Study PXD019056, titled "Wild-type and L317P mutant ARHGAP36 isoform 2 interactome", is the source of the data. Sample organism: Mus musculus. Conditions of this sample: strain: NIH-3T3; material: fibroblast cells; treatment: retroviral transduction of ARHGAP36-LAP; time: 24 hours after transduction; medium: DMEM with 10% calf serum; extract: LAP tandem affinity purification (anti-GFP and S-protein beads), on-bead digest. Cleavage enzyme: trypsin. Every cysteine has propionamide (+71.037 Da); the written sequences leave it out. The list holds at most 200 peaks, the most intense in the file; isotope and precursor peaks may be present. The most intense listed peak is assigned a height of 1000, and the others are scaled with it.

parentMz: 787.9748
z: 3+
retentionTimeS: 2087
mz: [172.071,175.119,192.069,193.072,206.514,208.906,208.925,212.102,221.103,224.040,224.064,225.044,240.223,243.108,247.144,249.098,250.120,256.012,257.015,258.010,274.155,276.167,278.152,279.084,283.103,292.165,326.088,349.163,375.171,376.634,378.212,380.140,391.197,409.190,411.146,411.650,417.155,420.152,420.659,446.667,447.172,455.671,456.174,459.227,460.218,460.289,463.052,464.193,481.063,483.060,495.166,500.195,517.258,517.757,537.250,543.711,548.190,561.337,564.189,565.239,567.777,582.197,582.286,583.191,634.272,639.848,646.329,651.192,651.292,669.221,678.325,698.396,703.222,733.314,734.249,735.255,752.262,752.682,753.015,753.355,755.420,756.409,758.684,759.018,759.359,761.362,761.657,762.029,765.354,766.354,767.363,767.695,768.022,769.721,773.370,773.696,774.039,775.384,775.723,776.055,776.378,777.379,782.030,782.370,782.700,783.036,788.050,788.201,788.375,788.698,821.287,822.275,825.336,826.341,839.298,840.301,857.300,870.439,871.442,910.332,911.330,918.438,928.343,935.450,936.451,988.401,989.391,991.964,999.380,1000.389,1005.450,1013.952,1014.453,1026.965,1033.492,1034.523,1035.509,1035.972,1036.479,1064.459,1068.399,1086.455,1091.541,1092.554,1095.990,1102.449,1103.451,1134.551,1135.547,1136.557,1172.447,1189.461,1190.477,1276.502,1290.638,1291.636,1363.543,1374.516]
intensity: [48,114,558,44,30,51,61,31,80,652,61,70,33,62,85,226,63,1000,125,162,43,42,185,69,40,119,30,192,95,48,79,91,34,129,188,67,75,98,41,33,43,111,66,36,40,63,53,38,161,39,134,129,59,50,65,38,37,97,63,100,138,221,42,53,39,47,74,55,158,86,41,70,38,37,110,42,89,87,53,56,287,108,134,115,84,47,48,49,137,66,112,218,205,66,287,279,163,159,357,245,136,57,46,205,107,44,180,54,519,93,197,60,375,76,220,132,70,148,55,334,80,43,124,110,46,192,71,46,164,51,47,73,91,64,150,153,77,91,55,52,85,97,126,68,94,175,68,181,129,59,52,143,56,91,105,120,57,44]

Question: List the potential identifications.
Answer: (-17.03)-QHMDSSTSAASSSNYCNQMMK
Confidence in the match: 0.99
Lower-ranked matches: n/a

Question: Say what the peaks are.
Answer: 278.15 = y2 | 409.19 = y3 | 537.25 = y4 | 651.29 = y5 | 825.34 = y6 | 988.40 = y7 | 1102.45 = y8 | 1189.46 = y9 | 1276.50 = y10 | 1363.54 = y11 | 249.10 = b2 | 380.14 = b3 | 495.17 = b4 | 582.20 = b5 | 669.22 = b6 | 857.30 = b8 | 928.34 = b9 | 999.38 = b10 | 500.20 = b10²⁺ | 543.71 = b11²⁺ | 1374.52 = b14 | 634.27 = y5-NH3 | 1172.45 = y9-NH3 | 564.19 = b5-H2O | 752.26 = b7-H2O | 376.63 = b7-H2O²⁺ | 839.30 = b8-H2O | 420.15 = b8-H2O²⁺ | 910.33 = b9-H2O | 455.67 = b9-H2O²⁺ | 1068.40 = b11-H2O | 221.10 = a2 | 417.16 = int CNQ | 548.19 = int CNQM | 456.17 = b9-H2O²⁺ 13C | 826.34 = y6 13C | 840.30 = b8-H2O 13C | 911.33 = b9-H2O 13C | 1000.39 = b10 13C | 1103.45 = y8 13C

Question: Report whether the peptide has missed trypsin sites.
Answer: No, none.

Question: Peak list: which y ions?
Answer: y2, y3, y4, y5, y6, y7, y8, y9, y10 and y11.

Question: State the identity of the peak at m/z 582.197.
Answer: The ion observed at m/z 582.197 is b5. It represents the first 5 residues (QHMDS), charge 1+.

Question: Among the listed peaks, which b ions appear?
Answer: b2, b3, b4, b5, b6, b8, b9, b10, b11 and b14.